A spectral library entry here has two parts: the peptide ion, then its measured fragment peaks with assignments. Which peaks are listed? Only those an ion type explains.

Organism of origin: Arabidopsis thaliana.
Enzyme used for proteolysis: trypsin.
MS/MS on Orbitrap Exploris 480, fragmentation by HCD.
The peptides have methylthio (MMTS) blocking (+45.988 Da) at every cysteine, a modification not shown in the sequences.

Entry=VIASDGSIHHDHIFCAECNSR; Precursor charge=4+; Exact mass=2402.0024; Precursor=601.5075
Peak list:
120.081, 999 [immonium F]
185.165, 668 [a2]
213.160, 158 [b2]
525.194, 80 [y4]
654.231, 77 [y5]
725.272, 148 [y6]
730.960, 84 [y19^3+]
762.287, 86 [y12^2+]
830.818, 102 [y13^2+]
874.270, 290 [y7]
959.386, 101 [y16^2+]
1016.894, 69 [y17^2+]
1021.339, 454 [y8]
1060.417, 93 [y18^2+]
1134.426, 78 [y9]
Conf.: secure, 99%

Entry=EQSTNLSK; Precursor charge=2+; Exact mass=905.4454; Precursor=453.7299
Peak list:
129.103, 262 [y1-H2O]
130.087, 123 [y1-NH3]
147.113, 308 [y1]
216.135, 113 [y2-H2O]
228.135, 52 [internal NL]
234.145, 566 [y2]
240.099, 528 [b2-H2O]
241.083, 90 [b2-NH3]
258.109, 54 [b2]
303.131, 182 [internal STN]
327.132, 57 [b3-H2O]
347.230, 187 [y3]
416.215, 60 [internal STNL]
444.247, 66 [y4-NH3]
461.273, 226 [y4]
562.319, 257 [y5]
631.343, 94 [y6-H2O]
649.354, 999 [y6]
760.388, 148 [y7-NH3]
Conf.: secure, 99%